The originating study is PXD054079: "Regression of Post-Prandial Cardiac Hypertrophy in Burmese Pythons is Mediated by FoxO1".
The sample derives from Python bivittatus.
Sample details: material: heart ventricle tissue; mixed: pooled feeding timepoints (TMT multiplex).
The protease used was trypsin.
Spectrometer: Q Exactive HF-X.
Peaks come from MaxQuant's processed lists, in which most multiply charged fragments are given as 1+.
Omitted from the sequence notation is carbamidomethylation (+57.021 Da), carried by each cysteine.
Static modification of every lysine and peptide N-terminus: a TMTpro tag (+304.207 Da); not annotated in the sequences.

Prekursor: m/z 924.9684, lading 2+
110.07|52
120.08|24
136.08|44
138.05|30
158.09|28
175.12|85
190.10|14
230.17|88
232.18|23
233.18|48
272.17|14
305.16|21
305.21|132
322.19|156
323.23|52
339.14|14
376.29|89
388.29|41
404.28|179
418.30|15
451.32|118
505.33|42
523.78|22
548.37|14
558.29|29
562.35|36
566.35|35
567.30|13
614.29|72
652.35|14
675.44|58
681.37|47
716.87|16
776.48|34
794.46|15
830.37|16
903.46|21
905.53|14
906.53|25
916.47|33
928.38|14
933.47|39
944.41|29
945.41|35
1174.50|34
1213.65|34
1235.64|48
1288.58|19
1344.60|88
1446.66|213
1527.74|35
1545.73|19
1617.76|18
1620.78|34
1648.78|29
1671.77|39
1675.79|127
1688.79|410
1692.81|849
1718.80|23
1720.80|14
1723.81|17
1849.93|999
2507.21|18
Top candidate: VTGLTENSEYQ(deam)FR
Match probability: 98%
Elemental formula: C75[13C]7H126N18[15N]2O28
Mass error: -0.2 ppm
Backbone bonds with an ion: 10 of 12
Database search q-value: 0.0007
Protein match: Titin (TTN, A0A9F5I8Y1)
Observed mass: 1847.922 Da
Labelled peaks: 175.12 [y1], 322.19 [y2], 614.29 [y4], 830.37 [y6], 944.41 [y7], 1174.50 [y9], 1344.60 [y11], 404.28 [b1], 505.33 [b2], 562.35 [b3], 675.44 [b4], 776.48 [b5], 905.53 [b6], 1235.64 [b9], 1527.74 [b11], 158.09 [y1-NH3], 305.16 [y2-NH3], 376.29 [a1], 120.08 [immonium F], 136.08 [immonium Y], 305.21 [tag ion]